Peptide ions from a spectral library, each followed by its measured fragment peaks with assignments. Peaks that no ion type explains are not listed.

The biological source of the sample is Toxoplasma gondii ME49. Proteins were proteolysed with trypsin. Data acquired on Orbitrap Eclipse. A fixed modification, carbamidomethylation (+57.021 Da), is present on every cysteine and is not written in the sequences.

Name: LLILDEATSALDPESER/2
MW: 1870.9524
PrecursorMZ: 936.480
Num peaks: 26
175.119 112 y1
199.180 183 a2
227.102 27 internal PE
227.175 328 b2
229.117 26 internal LD
245.076 25 internal DE
316.115 29 internal DEA
340.259 141 b3
342.129 35 internal DPE
342.201 66 internal ILD
358.162 25 internal LDE
391.193 60 y3
429.199 53 internal LDEA
471.245 58 internal ILDE
600.256 45 y5-NH3
617.289 999 y5
732.316 143 y6
845.402 116 y7
916.437 161 y8
1003.470 221 y9
1104.516 325 y10
1175.553 244 y11
1286.573 53 y12-H2O
1419.624 287 y13
1532.711 194 y14
1645.776 49 y15
Assignment confidence: very high

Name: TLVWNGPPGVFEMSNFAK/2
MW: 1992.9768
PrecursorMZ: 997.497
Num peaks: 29
120.081 340 imm F
127.086 162 internal GP-CO
129.102 211 y1-H2O
147.113 151 y1
155.082 136 internal GP
159.092 473 imm W
187.144 593 a2
215.139 999 b2
218.150 113 y2
286.155 183 internal VW
301.130 132 internal WN
314.208 348 b3
351.204 159 internal PPGV
365.218 105 y3
498.270 159 internal PPGVF
500.286 160 b4
566.296 166 y5
662.327 261 y12++
697.333 231 y6
826.378 234 y7
973.446 435 y8
1129.536 206 y10
1130.536 213 y10 M+1
1226.590 437 y11
1227.591 610 y11 M+1
1323.644 523 y12
1363.653 117 y13-NH3
1380.663 491 y13
1494.703 192 y14
Assignment confidence: very high

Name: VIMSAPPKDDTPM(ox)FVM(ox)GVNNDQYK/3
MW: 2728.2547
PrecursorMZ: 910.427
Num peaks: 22
120.081 190 imm F
129.102 187 y1-H2O
185.165 999 a2
213.160 829 b2
310.176 181 y2
323.208 226 internal PPK
420.224 223 y3-H2O
421.210 199 y3-NH3
438.234 315 y3
553.260 481 y4
654.313 573 internal PPKDDT
667.309 278 y5
781.352 616 y6
880.405 338 y7
937.438 991 y8
1020.479 378 y9-CH4SO
1066.473 174 y9-H2O
1082.508 378 y19-CH4SO++
1084.472 468 y9
1114.519 231 y19++
1155.568 291 b11
1183.552 214 y10
Assignment confidence: very high

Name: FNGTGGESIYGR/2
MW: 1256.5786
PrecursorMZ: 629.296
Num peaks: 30
120.080 634 imm F
136.075 38 imm Y
172.072 43 internal NG
175.117 111 y1
232.139 108 y2
234.122 51 a2
245.091 122 b2-NH3
262.118 220 b2
273.118 62 internal NGT
301.129 41 b3-H2O
302.113 39 b3-NH3
319.139 69 b3
378.180 37 y3-NH3
395.202 234 y3
461.224 34 y9-H2O++
489.735 67 y10-H2O++
508.286 90 y4
546.759 45 y11-H2O++
595.318 372 y5
620.295 44 parent-H2O++
724.362 128 y6
781.382 326 y7
820.392 34 y8-H2O
838.404 999 y8
921.446 41 y9-H2O
939.451 287 y9
978.464 79 y10-H2O
996.473 853 y10
1093.497 73 y11-NH3
1110.514 138 y11
Assignment confidence: very high